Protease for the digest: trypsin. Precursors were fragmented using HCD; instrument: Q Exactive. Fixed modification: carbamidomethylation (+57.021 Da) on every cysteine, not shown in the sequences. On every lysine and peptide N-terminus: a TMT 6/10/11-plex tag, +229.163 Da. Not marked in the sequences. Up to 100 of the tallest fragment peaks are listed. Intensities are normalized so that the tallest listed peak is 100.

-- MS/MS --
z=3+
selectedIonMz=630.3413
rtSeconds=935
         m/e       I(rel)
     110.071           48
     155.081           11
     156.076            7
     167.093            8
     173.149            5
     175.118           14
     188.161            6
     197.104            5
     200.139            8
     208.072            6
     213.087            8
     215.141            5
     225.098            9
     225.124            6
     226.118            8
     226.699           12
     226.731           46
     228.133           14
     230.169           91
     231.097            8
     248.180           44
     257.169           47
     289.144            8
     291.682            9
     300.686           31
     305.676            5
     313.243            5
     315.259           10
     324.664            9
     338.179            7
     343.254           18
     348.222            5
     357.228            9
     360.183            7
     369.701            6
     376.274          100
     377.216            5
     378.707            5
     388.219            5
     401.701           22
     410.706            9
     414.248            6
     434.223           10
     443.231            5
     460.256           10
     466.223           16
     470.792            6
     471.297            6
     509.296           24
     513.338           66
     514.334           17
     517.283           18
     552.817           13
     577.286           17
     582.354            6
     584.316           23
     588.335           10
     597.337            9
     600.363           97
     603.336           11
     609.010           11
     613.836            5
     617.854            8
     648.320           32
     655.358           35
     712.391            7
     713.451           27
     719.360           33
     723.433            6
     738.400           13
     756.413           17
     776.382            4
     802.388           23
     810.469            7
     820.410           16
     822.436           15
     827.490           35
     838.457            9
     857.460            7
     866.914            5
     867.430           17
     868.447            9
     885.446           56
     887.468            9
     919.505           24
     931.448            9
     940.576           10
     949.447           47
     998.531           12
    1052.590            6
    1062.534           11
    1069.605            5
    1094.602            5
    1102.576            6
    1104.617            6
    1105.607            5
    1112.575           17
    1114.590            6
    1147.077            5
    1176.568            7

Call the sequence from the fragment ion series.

The neutral mass is 1888.002 Da for the 3+ precursor at m/z 630.3413.

Start at 19.018 (water plus a proton) and follow the y series from the C-terminus:
y1 376.274: +357.256 = K(+229.16)
y2 513.338: +137.064 = H
y3 600.363: +87.025 = S
y4 713.451: +113.088 = L/I
y5 827.490: +114.039 = N
y6 940.576: +113.086 = L/I
y7 1069.605: +129.029 = E
Mass difference, last y ion to MH+: 819.40 = an unresolved gap

The b series is read from the N-terminus and starts from a proton (1.007):
b 577.286: +576.279 = an unresolved gap
b 648.320: +71.034 = A
b 719.360: +71.040 = A
b 820.410: +101.050 = T
b 949.447: +129.037 = E
b 1062.534: +113.087 = L/I
b 1176.568: +114.034 = N

Result: <576.279>AATELNLSHK, incomplete where a mass is shown. Any L could be I.

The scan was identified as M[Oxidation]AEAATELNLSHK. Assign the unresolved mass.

Gap 576.279 -> [TMT6plex]-M[Oxidation]AE (576.278)
Its calculated mass is 1888.013 Da, and the precursor gives 1888.002.

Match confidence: almost certain
Assignments:
* 376.274 = y1
* 513.338 = y2
* 257.169 = y2^2
* 600.363 = y3
* 300.686 = y3^2
* 713.451 = y4
* 357.228 = y4^2
* 827.490 = y5
* 414.248 = y5^2
* 940.576 = y6
* 470.792 = y6^2
* 1069.605 = y7
* 577.286 = b3
* 648.320 = b4
* 719.360 = b5
* 820.410 = b6
* 949.447 = b7
* 1062.534 = b8
* 1176.568 = b9
* 582.354 = y3-H2O
* 291.682 = y3-H2O^2
* 348.222 = y4-H2O^2
* 810.469 = y5-NH3
* 1052.590 = y7-NH3
* 712.391 = y11-H2O^2
* 584.316 = b4-CH4SO
* 655.358 = b5-CH4SO
* 756.413 = b6-CH4SO
* 802.388 = b6-H2O
* 885.446 = b7-CH4SO
* 931.448 = b7-H2O
* 998.531 = b8-CH4SO
* 1112.575 = b9-CH4SO
* 609.010 = parent-CH4SO^3
* 197.104 = internal SH-CO
* 200.139 = internal LN-CO
* 213.087 = internal TE-H2O
* 225.098 = internal SH
* 228.133 = internal LN
* 231.097 = internal TE
* 338.179 = internal LSH
* 110.071 = immonium H
* 230.169 = tag ion
* 471.297 = y6^2+i
* 514.334 = y2+i